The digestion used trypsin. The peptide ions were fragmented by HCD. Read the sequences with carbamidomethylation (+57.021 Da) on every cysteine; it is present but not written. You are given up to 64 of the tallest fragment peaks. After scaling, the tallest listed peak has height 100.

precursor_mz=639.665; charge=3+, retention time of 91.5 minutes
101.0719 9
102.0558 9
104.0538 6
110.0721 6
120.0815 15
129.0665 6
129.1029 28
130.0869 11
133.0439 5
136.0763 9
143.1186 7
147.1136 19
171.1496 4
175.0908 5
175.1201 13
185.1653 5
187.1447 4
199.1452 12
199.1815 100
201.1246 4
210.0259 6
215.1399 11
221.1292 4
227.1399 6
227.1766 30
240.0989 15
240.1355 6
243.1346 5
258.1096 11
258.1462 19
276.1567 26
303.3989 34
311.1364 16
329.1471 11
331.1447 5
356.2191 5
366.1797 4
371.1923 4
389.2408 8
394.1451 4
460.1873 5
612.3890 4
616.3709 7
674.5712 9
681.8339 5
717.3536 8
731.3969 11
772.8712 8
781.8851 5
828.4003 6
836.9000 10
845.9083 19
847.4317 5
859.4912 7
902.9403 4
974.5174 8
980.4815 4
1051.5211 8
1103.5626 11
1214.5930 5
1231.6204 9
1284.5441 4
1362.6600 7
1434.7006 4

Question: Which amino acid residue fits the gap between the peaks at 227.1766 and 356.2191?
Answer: A difference of 129.0425 is observed; it matches glutamate (E), residue mass 129.0426.

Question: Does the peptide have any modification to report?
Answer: No modification to report.

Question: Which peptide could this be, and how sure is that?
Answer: LLEQAMQEDKDNLIEK, probability 99%

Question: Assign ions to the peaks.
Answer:
147.11,y1
276.16,y2
389.24,y3
616.37,y5
731.40,y6
859.49,y7
974.52,y8
1103.56,y9
1231.62,y10
1362.66,y11
681.83,y11^2+
717.35,y12^2+
845.91,y14^2+
227.18,b2
356.22,b3
129.10,y1-H2O
130.09,y1-NH3
258.15,y2-H2O
1214.59,y10-NH3
772.87,y13-NH3^2+
836.90,y14-H2O^2+
199.18,a2
215.14,int(LE-CO)
240.10,int(EQ-H2O)
243.13,int(LE)
258.11,int(EQ)
311.14,int(EQA-H2O)
329.15,int(EQA)
331.14,int(QAM)
371.19,int(LEQ)
460.19,int(EQAM)
101.07,immonium Q
102.06,immonium E
104.05,immonium M

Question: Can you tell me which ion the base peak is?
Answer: For m/z 199.1815, the assignment is a2: the first 2 residues (LL), charge 1+, minus CO.

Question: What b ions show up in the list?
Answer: b2 and b3.

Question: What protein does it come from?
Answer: Sterol carrier protein 2 (ScpX, Q9VJ43), residues 430 to 445.